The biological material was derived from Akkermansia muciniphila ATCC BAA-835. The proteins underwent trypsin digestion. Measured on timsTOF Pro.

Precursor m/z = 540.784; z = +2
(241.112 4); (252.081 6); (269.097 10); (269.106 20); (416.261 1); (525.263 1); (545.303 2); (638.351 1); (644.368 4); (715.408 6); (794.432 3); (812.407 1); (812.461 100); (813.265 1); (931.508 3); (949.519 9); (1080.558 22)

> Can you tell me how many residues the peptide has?
9 residues long.

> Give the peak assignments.
416.26 [y3] | 545.30 [y4] | 644.37 [y5] | 715.41 [y6] | 812.46 [y7] | 949.52 [y8] | 269.11 [b2] | 931.51 [y8-H2O] | 241.11 [a2] | 1080.56 [precursor] | 525.26 [internal PAVEQ] | 638.35 [internal PAVEQI]

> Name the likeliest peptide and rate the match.
MHPAVEQIR, probability 0.99

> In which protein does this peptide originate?
KH domain protein (Amuc_1820, B2UN27), residues 1 to 9.

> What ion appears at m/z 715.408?
The peak at m/z 715.408 is assigned to y6, which represents the last 6 residues (AVEQIR), charge 1+.

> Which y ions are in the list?
y3, y4, y5, y6, y7 and y8.